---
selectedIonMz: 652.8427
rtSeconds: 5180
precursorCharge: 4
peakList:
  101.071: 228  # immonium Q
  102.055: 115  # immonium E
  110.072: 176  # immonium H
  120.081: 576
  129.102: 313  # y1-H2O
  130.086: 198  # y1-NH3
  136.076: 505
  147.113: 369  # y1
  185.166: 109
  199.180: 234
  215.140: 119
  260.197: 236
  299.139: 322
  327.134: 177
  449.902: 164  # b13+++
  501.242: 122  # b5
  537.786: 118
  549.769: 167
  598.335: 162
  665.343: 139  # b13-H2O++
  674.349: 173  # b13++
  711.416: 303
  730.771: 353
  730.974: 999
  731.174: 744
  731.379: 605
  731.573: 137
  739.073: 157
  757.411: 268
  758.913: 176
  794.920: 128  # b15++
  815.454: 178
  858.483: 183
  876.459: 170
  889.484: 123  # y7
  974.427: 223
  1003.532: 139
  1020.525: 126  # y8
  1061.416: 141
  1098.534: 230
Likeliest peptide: RTAGDHPGRAVQTLQMELQQIMK (tentative, 60%)
Measured neutral mass: 2607.342 Da

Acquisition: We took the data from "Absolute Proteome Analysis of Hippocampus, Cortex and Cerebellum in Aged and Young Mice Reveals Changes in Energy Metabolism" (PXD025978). Biological source: Mus musculus. Sample details: strain: C57BL/10J; extract: SDS lysate, MED FASP LysC and trypsin digest. Protease used: trypsin. MS2 spectra: HCD, acquired on Q Exactive HF.